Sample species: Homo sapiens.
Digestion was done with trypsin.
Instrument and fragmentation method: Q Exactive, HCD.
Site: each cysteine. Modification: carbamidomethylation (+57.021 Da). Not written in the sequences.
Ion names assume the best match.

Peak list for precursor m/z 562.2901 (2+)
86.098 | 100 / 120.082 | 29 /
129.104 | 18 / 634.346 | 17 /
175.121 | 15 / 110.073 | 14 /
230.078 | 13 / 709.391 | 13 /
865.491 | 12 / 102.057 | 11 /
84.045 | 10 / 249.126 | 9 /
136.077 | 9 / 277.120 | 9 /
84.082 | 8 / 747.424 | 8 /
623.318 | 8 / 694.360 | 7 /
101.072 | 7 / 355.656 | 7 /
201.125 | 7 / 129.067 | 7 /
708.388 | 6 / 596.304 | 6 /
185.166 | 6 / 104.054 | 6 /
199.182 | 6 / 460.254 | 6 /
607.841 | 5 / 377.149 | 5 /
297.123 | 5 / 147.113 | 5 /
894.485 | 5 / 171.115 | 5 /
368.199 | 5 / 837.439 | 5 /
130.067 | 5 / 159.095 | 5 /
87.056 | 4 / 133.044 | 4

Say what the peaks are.
immonium L/I (86.098), immonium N (87.056), immonium F (120.082), immonium C(cam) (133.044), y1+ (175.121), internal IS (201.125), b2+ (230.078), b3+ (377.149), y5+ (634.346), y6+ (747.424), y7+ (894.485)

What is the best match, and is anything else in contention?
DNFISCLVR
Assignment confidence: secure
Close rivals: none